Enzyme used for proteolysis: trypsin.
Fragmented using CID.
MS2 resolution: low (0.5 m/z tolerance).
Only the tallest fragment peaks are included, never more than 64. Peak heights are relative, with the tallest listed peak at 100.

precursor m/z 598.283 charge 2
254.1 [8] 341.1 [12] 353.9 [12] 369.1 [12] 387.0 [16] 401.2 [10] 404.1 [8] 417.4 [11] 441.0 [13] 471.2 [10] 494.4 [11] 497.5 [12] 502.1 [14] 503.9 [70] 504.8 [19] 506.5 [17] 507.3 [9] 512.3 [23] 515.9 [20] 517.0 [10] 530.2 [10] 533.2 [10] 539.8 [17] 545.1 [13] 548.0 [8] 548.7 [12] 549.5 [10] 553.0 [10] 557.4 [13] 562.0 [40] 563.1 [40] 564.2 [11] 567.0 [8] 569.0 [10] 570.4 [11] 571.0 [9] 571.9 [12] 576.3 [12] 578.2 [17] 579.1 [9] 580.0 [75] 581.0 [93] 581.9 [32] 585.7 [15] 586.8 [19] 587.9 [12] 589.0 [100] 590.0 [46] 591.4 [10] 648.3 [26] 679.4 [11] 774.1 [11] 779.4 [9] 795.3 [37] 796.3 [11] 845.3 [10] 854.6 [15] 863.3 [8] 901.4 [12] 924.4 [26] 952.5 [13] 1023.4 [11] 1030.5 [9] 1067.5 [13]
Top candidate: ATVEFDEASAR (secure)
Modified residues: none
Chemical formula: C50H78N14O20
Share of listed intensity explained: 24%
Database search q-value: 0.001
Order not shown by the fragments: A1-T2, S9-R11
Interpreted peaks: b3-H2O+ (254.1) | b4+ (401.2) | y4+ (404.1) | y9++ (512.3) | b5-H2O+ (530.2) | y5+ (533.2) | prec-H2O++ (589.0) | y6+ (648.3) | y7+ (795.3) | y7+ M+1 (796.3) | b8-H2O+ (845.3) | b8+ (863.3) | y8+ (924.4) | y9+ (1023.4)